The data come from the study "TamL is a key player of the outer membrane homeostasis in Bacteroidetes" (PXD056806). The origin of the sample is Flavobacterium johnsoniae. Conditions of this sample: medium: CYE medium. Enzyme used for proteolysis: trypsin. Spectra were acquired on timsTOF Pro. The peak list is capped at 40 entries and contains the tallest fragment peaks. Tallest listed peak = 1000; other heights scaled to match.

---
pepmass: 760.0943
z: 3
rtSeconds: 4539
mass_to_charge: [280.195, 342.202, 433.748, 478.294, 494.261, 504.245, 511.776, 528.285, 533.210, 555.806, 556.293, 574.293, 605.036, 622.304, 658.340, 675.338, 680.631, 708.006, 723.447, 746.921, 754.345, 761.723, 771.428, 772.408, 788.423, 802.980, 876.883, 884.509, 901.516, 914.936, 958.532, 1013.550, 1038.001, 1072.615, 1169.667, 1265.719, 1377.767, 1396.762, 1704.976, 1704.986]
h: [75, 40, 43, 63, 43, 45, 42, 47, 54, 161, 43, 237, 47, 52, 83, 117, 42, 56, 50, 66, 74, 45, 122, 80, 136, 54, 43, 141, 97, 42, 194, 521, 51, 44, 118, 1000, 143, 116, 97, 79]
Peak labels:
- int DLI, 342.202
- b8-H2O^2+, 433.748
- b10^2+, 555.806
- y5, 574.293
- b6, 658.340
- y6, 675.338
- b7, 771.428
- y7, 788.423
- b8, 884.509
- y8, 901.516
- y9, 958.532
- b9, 1013.550
- y12, 1265.719
- b13, 1377.767
- b16, 1704.976
Best hit: KITEADLIEPPIGIITENGVR
Confidence: 50%
Also possible: KITEADLIEPPIGLITENGVR (prob. 50%)
The I/L forms fit the peaks equally well.